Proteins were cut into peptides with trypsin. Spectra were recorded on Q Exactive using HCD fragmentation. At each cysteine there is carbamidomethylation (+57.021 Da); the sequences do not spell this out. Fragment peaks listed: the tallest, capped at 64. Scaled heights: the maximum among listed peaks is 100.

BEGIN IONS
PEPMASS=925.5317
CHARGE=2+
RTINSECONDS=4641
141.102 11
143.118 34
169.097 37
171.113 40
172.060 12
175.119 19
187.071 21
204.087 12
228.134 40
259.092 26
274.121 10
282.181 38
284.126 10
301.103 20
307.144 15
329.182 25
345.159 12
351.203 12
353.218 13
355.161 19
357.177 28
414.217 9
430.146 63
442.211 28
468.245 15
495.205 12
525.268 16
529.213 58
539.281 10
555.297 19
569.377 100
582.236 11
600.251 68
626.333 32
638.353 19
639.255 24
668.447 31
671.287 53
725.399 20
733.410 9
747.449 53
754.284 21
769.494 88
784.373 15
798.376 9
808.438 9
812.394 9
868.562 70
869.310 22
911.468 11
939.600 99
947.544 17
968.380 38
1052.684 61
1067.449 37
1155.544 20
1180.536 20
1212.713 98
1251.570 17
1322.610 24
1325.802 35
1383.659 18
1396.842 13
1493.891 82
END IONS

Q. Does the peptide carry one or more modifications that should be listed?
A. No, none to report.

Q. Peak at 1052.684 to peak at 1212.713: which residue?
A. Between the peaks lies a gap of 160.029, matching cysteine (C) with carbamidomethylation, for which the residue mass is 160.031.

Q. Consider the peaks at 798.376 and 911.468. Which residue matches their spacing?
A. A gap of 113.092 fits leucine or isoleucine (L/I), residue mass 113.084.

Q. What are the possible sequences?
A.
#1 AVGEPALCLAVTVPLAIR, probability 0.99

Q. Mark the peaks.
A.
ion	m/z
int. PA-CO	141.102
a2	143.118
int. PA	169.097
b2	171.113
y1	175.119
int. GE	187.071
b3	228.134
int. LC	274.121
int. PAL	282.181
int. GEP	284.126
a4	329.182
int. ALC	345.159
int. GEPA	355.161
b4	357.177
int. PALC	442.211
b6	525.268
int. PALCL	555.297
y5	569.377
int. PALCLA	626.333
b7	638.353
y6	668.447
y14^2	747.449
y7	769.494
b8	798.376
y8	868.562
b9	911.468
y9	939.600
y10	1052.684
y11	1212.713
y12	1325.802
y13	1396.842
y14	1493.891